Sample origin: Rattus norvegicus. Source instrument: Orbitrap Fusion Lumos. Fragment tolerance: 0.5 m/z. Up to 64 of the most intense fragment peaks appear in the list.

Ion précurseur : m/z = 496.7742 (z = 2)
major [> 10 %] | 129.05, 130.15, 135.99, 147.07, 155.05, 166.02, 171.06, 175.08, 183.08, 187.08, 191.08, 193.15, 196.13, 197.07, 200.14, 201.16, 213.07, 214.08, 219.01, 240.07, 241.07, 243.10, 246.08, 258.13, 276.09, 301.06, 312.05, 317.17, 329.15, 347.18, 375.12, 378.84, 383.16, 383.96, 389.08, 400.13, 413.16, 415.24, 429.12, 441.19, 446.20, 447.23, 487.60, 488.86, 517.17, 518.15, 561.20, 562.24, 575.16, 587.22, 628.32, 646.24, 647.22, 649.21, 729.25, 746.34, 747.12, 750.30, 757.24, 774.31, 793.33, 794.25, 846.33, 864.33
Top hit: KAFEK[Acetyl]AEK (99%)
Elemental formula: C45H73N11O14 | Backbone bonds with an ion: 6 of 7 | Measured neutral mass: 991.534 Da
Annotation: {"y(1)": 147.07, "y(2)": 276.09, "y(4)": 517.17, "y(5)": 646.24, "y(6)": 793.33, "y(7)": 864.33, "b(2)": 200.14, "b(7)": 846.33, "y(1)-H2O": 129.05, "b(2)-NH3": 183.08, "b(3)-H2O": 329.15, "y(3) or b(3)": 347.18, "b(5)-H2O or y(5)-H2O": 628.32, "prec-H2O²⁺": 487.60, "y(4) 13C": 518.15, "y(5) 13C": 647.22, "y(6) 13C": 794.25}